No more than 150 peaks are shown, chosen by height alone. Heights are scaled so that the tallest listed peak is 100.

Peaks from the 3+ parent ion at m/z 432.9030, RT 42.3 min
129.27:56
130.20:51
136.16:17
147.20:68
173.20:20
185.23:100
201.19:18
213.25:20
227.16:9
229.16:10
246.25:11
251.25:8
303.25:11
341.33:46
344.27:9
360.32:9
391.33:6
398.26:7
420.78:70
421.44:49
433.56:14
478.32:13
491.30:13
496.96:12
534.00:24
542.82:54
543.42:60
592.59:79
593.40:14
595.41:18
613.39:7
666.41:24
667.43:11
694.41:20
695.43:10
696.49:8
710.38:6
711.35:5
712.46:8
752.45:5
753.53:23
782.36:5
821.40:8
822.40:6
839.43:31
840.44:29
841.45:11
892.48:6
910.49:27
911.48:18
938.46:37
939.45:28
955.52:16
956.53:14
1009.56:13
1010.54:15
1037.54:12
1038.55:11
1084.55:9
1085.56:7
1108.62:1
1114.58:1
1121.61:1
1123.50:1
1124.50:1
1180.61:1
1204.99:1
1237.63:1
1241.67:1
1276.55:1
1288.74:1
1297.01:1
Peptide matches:
1. LVEDFRSFGVK - 99%
Modified residues: none; Chemical formula: C60H93N15O17; Monoisotopic mass: 1295.6874 Da; Error: -0.2 ppm; Backbone bonds with an ion: 7 of 10; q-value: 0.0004; Source protein: Midasin (Mdn1, A2ANY6); Organism: Mus musculus; Residues the ladder does not order: F5-F8
Peaks accounted for: 147.20 y(1) +K | 246.25 y(2) +V | 303.25 y(3) +G | 420.78 y(7)^2 | 955.52 y(8) +D | 478.32 y(8)^2 | 1084.55 y(9) +E | 542.82 y(9)^2 | 592.59 y(10)^2 +V | 213.25 b(2) +LV | 129.27 y(1)-18 | 534.00 y(9)-18^2 | 185.23 a(2) | 229.16 y(2)-17 or b(4)^2 | 1085.56 y(9)+i

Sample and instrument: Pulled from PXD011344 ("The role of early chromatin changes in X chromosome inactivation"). The sample is from Mus musculus. Experimental condition: strain: TX1072 female embryonic stem cell line or derived clone; material: embryonic stem cell nuclear extract; extract: anti-FLAG immunoprecipitation, on-bead digest. Enzyme used for proteolysis: trypsin. Setup: Orbitrap Fusion, HCD. Expect fragment mass errors of up to 0.5 m/z.